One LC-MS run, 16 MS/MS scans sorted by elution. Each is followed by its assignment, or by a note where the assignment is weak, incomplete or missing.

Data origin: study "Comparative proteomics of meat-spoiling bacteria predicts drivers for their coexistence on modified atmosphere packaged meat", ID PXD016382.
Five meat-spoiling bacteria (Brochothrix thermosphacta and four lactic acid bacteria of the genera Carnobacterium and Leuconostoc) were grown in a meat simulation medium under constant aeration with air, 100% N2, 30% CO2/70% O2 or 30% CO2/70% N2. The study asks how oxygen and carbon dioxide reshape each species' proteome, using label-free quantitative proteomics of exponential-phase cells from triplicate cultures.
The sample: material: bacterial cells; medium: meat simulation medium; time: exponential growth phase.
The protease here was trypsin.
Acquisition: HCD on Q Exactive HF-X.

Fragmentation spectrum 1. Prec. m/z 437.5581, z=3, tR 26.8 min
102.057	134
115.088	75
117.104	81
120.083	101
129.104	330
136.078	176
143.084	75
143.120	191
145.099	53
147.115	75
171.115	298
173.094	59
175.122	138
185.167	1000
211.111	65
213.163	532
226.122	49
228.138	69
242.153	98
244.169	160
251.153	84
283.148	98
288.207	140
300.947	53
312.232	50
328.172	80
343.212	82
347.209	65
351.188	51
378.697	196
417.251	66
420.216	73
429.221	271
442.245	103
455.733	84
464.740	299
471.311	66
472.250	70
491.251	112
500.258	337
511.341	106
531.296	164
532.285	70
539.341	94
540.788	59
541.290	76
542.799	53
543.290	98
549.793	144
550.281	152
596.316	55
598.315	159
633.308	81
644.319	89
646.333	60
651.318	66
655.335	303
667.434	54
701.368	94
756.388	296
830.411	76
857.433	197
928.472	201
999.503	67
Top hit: YRTETENELR - 90%
Precursor error: +20.0 ppm
Annotation: 102.057: E immonium, 136.078: Y immonium, 175.122: y1, 288.207: y2, 417.251: y3, 531.296: y4, 633.308: b5-H2O, 651.318: b5

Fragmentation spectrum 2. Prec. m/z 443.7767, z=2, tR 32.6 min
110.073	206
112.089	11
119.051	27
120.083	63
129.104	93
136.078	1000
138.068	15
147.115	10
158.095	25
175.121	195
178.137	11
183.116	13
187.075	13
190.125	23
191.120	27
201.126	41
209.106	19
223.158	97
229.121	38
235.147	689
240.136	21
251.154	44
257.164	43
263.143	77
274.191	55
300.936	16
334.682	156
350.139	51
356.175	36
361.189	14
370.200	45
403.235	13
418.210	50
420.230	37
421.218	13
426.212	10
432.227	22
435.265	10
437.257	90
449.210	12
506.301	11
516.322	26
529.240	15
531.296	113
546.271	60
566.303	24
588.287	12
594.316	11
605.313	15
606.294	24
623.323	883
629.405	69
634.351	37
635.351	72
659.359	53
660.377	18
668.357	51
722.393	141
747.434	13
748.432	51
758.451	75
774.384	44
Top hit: KELIEVR - 90%
Precursor error: +11.8 ppm
Annotation: 112.089: R-NH3 immonium, 158.095: y1-NH3, 175.121: y1, 240.136: b2-H2O, 257.164: y2-NH3, 274.191: y2, 403.235: y3, 435.265: p-NH3^2, 516.322: y4, 629.405: y5, 758.451: y6
Likely interfering peptide: YVGEYVR [z=2] - 263.143: b2, 437.257: y3, 449.210: b4, 566.303: y4, 623.323: y5, 722.393: y6

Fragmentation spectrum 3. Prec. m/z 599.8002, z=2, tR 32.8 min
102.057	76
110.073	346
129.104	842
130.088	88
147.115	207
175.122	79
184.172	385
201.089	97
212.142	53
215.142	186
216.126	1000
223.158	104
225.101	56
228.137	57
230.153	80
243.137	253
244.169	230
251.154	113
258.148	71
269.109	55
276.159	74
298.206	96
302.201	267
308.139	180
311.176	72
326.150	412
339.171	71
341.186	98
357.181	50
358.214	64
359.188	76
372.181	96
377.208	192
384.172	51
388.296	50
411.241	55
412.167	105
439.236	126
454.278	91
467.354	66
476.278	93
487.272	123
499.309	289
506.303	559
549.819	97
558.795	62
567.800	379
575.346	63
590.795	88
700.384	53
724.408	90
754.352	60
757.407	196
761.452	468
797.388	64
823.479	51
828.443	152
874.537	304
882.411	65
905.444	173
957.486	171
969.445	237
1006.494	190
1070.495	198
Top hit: KTSGAMM(+15.99)MLGR - 40% or KTSGAM(+15.99)MMLGR - 40% or KTSGAMMM(+15.99)LGR - 10%
Annotation under the best match: 175.122: y1, 212.142: b2-H2O, 230.153: b2, 357.181: b4-NH3, 567.800: p-CH4SO^2, 590.795: p-H2O^2, 754.352: y6, 882.411: y8, 905.444: y9-CH4SO, 969.445: y9, 1006.494: y10-CH4SO, 1070.495: y10
Likely interfering peptide: TSHISVVVTEK [z=2] - 147.115: y1, 276.159: y2, 326.150: b3, 377.208: y3, 439.236: b4, 476.278: y4, 575.346: y5, 724.408: b7, 761.452: y7, 823.479: b8, 874.537: y8

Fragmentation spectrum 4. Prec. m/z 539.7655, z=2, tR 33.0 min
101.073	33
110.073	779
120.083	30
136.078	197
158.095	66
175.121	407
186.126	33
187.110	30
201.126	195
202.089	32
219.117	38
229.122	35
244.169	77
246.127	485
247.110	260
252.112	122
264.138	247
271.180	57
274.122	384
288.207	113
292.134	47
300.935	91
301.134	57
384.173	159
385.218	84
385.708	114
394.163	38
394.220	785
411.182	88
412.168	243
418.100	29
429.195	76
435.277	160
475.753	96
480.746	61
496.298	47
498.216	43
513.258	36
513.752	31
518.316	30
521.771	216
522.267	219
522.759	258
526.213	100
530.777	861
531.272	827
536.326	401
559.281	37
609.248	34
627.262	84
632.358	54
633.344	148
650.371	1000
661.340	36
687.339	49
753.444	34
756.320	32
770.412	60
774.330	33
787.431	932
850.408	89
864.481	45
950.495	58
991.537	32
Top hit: DLYQDEAPK - 90%
Precursor error: +17.2 ppm
Annotation: 101.073: Q immonium, 136.078: Y immonium, 201.126: a2, 229.122: b2, 244.169: y2, 559.281: y5, 687.339: y6, 850.408: y7
Likely interfering peptide: QYHNTFLR [z=2] - 175.121: y1, 288.207: y2, 292.134: b2, 429.195: b3, 435.277: y3, 536.326: y4, 650.371: y5, 787.431: y6, 950.495: y7

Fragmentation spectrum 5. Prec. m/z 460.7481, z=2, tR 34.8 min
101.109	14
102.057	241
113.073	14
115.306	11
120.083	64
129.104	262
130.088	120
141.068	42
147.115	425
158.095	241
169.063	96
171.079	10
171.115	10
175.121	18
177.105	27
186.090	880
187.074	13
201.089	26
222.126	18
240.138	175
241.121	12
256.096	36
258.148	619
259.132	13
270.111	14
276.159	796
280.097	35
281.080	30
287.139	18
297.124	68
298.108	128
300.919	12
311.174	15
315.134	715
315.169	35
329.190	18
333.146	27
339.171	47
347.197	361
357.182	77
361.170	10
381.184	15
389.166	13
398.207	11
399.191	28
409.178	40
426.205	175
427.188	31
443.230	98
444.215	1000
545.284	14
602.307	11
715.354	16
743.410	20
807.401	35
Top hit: IGDEIM(+15.99)VK - 90%
Precursor error: +14.3 ppm
Annotation: 130.088: y1-NH3, 147.115: y1, 171.115: b2, 258.148: a3, 807.401: y7

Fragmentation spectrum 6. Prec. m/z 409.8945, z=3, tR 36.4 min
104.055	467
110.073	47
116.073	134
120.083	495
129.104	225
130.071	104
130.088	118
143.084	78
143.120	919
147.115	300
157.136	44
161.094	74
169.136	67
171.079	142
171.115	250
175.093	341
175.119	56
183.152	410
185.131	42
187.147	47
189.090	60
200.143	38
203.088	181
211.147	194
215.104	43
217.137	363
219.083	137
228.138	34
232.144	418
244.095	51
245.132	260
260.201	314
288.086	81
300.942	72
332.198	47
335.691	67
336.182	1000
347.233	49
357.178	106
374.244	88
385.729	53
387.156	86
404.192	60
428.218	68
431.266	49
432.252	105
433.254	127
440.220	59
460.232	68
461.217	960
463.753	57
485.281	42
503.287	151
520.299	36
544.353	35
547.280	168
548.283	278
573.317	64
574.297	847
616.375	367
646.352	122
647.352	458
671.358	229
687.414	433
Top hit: STLMNHIVGQK - 90%
Precursor error: +14.3 ppm
Annotation: 104.055: M immonium, 110.073: H immonium, 129.104: y1-H2O, 130.088: y1-NH3, 147.115: y1, 161.094: a2, 171.079: b2-H2O, 189.090: b2, 332.198: y3, 431.266: y4, 463.753: y8^2, 520.299: y9^2, 544.353: y5

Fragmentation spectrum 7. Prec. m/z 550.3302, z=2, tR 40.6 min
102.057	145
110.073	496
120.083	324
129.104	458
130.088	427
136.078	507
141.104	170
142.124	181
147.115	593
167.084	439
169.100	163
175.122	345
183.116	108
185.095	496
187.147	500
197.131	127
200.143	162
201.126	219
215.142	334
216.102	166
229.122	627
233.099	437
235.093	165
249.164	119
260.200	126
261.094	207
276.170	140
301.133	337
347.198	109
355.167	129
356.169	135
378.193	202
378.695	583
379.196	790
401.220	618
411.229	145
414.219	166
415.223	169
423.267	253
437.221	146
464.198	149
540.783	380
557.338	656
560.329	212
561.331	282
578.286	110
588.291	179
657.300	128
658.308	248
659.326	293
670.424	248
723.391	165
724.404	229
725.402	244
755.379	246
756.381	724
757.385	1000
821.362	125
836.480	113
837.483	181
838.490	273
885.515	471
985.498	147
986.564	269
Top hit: ITSQLPLAEK - 99%
Precursor error: +15.8 ppm
Annotation: 102.057: E immonium, 129.104: y1-H2O, 130.088: y1-NH3, 147.115: y1, 187.147: a2, 197.131: b2-H2O, 215.142: b2, 347.198: y3, 557.338: y5, 670.424: y6, 885.515: y8, 986.564: y9

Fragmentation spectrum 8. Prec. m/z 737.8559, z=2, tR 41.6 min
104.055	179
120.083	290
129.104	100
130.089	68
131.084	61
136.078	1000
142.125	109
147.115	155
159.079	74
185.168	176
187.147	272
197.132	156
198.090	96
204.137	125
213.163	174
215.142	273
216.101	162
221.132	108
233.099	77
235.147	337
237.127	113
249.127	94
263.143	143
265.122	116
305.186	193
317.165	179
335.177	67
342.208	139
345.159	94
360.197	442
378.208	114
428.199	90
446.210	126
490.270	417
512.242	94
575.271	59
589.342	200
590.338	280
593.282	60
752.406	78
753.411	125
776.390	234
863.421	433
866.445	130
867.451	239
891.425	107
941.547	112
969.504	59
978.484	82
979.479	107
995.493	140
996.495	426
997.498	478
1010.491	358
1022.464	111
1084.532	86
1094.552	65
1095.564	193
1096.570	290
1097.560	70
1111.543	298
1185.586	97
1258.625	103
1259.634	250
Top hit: GGTFTFSGESEQVK as its M+1 isotope - 90%
Annotation: 120.083: F immonium, 129.104: y1-H2O, 130.089: y1-NH3, 147.115: y1, 198.090: b3-H2O, 216.101: b3, 345.159: b4-H2O, 446.210: b5-H2O, 593.282: b6-H2O, 776.390: y7, 863.421: y8, 1010.491: y9, 1111.543: y10
Likely interfering peptide: LTYVENYVGQTGK [z=2] - 204.137: y2, 215.142: b2, 305.186: y3, 378.208: b3, 490.270: y5, 589.342: y6, 752.406: y7, 866.445: y8, 995.493: y9

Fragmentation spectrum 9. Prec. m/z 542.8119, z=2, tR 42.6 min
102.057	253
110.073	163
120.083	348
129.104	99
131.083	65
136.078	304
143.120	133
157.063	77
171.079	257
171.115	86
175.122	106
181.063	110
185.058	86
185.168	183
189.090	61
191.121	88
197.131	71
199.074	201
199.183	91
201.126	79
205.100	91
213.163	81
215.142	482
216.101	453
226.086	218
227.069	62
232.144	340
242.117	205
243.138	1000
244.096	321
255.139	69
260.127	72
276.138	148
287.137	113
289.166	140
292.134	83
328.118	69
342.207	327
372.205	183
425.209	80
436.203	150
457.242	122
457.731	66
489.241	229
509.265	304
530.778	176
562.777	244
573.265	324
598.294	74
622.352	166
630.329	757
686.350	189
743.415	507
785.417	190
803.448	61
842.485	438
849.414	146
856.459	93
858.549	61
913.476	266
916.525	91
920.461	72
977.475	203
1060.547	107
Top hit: LEVISPVDGR - 99%
Precursor error: +15.5 ppm
Annotation: 102.057: E immonium, 175.122: y1, 215.142: a2, 232.144: y2, 243.138: b2, 342.207: b3, 630.329: y6, 743.415: y7, 842.485: y8
Likely interfering peptide: NETSAFGAYLHM(+15.99)GGR [z=3] - 244.096: b2, 289.166: y3, 436.203: y4, 573.265: y5, 686.350: y6, 849.414: y7, 977.475: y9

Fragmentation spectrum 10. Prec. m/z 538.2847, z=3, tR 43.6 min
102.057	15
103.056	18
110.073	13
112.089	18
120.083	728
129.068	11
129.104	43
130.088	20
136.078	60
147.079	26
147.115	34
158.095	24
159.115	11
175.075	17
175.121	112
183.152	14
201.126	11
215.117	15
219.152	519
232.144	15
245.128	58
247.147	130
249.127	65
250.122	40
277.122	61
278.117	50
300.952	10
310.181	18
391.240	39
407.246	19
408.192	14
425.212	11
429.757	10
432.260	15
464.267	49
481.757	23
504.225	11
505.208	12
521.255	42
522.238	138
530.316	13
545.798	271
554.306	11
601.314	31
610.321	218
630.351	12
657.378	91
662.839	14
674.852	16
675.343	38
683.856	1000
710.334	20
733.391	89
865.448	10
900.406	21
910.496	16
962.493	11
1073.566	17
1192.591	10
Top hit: FVFEYNRPQSIGR - 99%
Precursor error: +10.2 ppm
Annotation: 102.057: E immonium, 112.089: R-NH3 immonium, 120.083: F immonium, 136.078: Y immonium, 158.095: y1-NH3, 175.121: y1, 201.126: int SI, 215.117: y2-NH3, 219.152: a2, 232.144: y2, 247.147: b2, 249.127: int FE-CO, 250.122: int YN-CO, 277.122: int FE, 278.117: int YN, 407.246: y7^2, 432.260: y4, 464.267: y8^2, 545.798: y9^2, 601.314: y10-H2O^2, 610.321: y10^2, 657.378: y6, 674.852: y11-H2O^2, 675.343: y11-NH3^2, 683.856: y11^2, 733.391: y12^2, 910.496: y8-NH3, 1073.566: y9-NH3

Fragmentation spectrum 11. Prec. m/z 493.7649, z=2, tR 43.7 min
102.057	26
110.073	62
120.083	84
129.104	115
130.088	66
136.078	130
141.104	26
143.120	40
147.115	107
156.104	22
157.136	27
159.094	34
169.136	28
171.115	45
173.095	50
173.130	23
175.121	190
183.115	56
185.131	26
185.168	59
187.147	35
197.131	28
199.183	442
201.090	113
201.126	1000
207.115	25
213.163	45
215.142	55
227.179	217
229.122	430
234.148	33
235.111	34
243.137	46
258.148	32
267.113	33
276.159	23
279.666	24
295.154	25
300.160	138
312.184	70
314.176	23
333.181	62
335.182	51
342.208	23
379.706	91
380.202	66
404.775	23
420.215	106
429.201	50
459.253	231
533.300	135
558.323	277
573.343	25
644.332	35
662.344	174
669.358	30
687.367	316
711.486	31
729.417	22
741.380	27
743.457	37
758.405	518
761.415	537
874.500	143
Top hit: DLAEVFHR - 99%
Precursor error: +17.3 ppm
Annotation: 102.057: E immonium, 110.073: H immonium, 120.083: F immonium, 157.136: int LA-CO, 173.095: int AE-CO, 175.121: y1, 185.131: int LA, 201.090: int AE, 201.126: a2, 229.122: b2, 279.666: y4^2, 295.154: y2-NH3, 300.160: b3, 312.184: y2, 314.176: int LAE, 335.182: y5-H2O^2, 379.706: y6^2, 429.201: b4, 459.253: y3, 558.323: y4, 669.358: y5-H2O, 687.367: y5, 741.380: y6-NH3, 758.405: y6

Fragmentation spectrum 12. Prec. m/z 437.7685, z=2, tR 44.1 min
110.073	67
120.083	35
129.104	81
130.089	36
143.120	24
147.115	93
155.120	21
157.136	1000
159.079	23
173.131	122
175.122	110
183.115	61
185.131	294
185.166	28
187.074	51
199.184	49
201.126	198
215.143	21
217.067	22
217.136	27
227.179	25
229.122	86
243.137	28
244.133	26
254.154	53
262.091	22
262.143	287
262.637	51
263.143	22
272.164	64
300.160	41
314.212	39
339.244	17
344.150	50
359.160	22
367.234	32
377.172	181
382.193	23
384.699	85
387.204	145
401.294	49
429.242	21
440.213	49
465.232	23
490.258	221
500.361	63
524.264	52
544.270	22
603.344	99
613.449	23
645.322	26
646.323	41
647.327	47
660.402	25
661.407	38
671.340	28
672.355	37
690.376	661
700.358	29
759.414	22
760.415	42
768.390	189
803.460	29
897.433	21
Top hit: M(+15.99)NLVILR - 90%
Precursor error: +13.5 ppm
Annotation: 175.122: y1, 262.091: b2, 401.294: y3, 500.361: y4, 613.449: y5

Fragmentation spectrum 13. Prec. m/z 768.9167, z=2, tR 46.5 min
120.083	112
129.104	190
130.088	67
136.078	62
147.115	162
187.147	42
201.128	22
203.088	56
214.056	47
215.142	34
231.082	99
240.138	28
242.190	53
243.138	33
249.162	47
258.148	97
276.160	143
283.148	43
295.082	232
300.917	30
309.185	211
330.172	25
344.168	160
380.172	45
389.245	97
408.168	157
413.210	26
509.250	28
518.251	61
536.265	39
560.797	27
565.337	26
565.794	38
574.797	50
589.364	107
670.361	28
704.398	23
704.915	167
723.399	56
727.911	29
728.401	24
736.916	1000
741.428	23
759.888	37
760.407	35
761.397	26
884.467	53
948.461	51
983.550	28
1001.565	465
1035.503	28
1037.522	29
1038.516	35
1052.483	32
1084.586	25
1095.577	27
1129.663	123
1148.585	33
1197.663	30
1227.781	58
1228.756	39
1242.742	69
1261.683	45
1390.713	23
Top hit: M(+15.99)M(+15.99)IKPSIDSLLEK - 99%
Precursor error: +16.2 ppm
Annotation: 129.104: y1-H2O, 130.088: y1-NH3, 147.115: y1, 201.128: int SI, 215.142: int LE-CO, 231.082: b2-CH4SO, 242.190: int IK, 243.138: int LE, 258.148: y2-H2O, 276.160: y2, 295.082: b2, 344.168: b3-CH4SO, 380.172: a3, 389.245: y3, 408.168: b3, 413.210: int PSID, 509.250: b9-H2O^2, 518.251: b9^2, 536.265: b4, 565.337: y10^2, 565.794: b10-H2O^2, 574.797: b10^2, 589.364: y5, 704.398: y6, 736.916: p-CH4SO^2, 760.407: p-NH3^2, 884.467: b8-CH4SO, 948.461: b8, 983.550: y9-H2O, 1001.565: y9, 1035.503: b9, 1084.586: b10-CH4SO, 1129.663: y10, 1148.585: b10, 1242.742: y11, 1261.683: b11, 1390.713: b12

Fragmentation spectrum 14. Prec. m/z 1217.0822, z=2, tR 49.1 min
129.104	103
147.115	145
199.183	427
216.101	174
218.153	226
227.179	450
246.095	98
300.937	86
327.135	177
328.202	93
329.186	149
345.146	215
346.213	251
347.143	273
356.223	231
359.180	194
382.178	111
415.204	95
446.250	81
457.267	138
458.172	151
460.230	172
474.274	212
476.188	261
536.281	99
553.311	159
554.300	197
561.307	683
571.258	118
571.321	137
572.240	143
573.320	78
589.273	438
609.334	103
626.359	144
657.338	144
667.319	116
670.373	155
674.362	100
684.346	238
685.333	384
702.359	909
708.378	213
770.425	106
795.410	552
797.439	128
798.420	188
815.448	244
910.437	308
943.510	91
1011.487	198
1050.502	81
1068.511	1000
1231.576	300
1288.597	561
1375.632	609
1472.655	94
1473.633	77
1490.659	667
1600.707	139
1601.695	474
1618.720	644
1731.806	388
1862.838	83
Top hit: LIETNMIQDSGYGTDSFSQQAK - 99%
Precursor error: +13.7 ppm
Annotation: 129.104: y1-H2O, 147.115: y1, 199.183: a2, 216.101: int TN, 218.153: y2, 227.179: b2, 246.095: int NM, 327.135: int ETN-H2O, 328.202: y3-H2O, 329.186: y3-NH3, 345.146: int ETN, 346.213: y3, 347.143: int TNM, 356.223: b3, 359.180: int NMI, 460.230: int TNMI, 474.274: y4, 476.188: int ETNM, 553.311: b5-H2O, 561.307: y5, 571.321: b5, 674.362: a6, 684.346: b6-H2O, 685.333: b6-NH3, 702.359: b6, 708.378: y6, 795.410: y7, 797.439: b7-H2O, 798.420: b7-NH3, 815.448: b7, 910.437: y8, 943.510: b8, 1011.487: y9, 1050.502: y10-H2O, 1068.511: y10, 1231.576: y11, 1288.597: y12, 1375.632: y13, 1472.655: y14-H2O, 1473.633: y14-NH3, 1490.659: y14, 1600.707: y15-H2O, 1601.695: y15-NH3, 1618.720: y15, 1731.806: y16, 1862.838: y17

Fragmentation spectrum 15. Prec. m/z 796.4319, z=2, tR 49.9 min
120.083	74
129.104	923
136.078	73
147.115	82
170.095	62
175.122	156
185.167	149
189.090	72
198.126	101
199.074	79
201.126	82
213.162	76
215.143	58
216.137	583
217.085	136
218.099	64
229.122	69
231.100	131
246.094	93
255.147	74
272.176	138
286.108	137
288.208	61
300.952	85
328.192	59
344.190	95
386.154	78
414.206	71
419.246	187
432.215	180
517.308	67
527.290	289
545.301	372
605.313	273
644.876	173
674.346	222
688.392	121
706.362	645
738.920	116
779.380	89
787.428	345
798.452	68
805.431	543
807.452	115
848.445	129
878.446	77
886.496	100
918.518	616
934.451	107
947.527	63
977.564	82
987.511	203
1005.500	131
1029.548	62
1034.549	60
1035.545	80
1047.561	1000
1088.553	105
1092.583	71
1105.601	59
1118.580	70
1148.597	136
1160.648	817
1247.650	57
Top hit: DTSKLELVTGEFPR - 99%
Precursor error: +15.0 ppm
Annotation: 120.083: F immonium, 175.122: y1, 185.167: int LV-CO, 189.090: a2, 198.126: int SK-H2O, 199.074: b2-H2O, 201.126: int VT, 213.162: int LV, 216.137: int SK, 217.085: b2, 255.147: y2-NH3, 272.176: y2, 286.108: b3-H2O, 414.206: b4-H2O, 419.246: y3, 432.215: b4, 517.308: a5, 527.290: b5-H2O, 545.301: b5, 605.313: y5, 644.876: y11^2, 674.346: b6, 688.392: y12^2, 706.362: y6, 738.920: y13^2, 787.428: b7, 805.431: y7, 886.496: b8, 918.518: y8, 1029.548: y9-H2O, 1047.561: y9, 1160.648: y10

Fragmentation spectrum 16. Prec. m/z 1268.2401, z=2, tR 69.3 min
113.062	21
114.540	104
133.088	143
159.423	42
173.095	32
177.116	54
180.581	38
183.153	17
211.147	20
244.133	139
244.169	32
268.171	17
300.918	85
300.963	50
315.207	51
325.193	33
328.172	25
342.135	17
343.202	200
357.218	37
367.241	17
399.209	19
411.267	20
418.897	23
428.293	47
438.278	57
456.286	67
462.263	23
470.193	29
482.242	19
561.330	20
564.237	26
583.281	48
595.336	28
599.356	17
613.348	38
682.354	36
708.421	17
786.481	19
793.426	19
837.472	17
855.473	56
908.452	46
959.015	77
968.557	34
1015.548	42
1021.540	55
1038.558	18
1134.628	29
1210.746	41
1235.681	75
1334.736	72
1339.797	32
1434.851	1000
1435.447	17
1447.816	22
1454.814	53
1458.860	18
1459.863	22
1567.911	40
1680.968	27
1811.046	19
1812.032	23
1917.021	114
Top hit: LPVMATLELLDEPTLISILTQPK - 90%
Precursor error: +14.8 ppm
Annotation: 183.153: a2, 211.147: b2, 244.169: y2, 595.336: b6-H2O, 613.348: b6, 708.421: b7-H2O, 786.481: y7, 837.472: b8-H2O, 855.473: b8, 968.557: b9, 1210.746: y11, 1339.797: y12, 1454.814: y13, 1567.911: y14, 1680.968: y15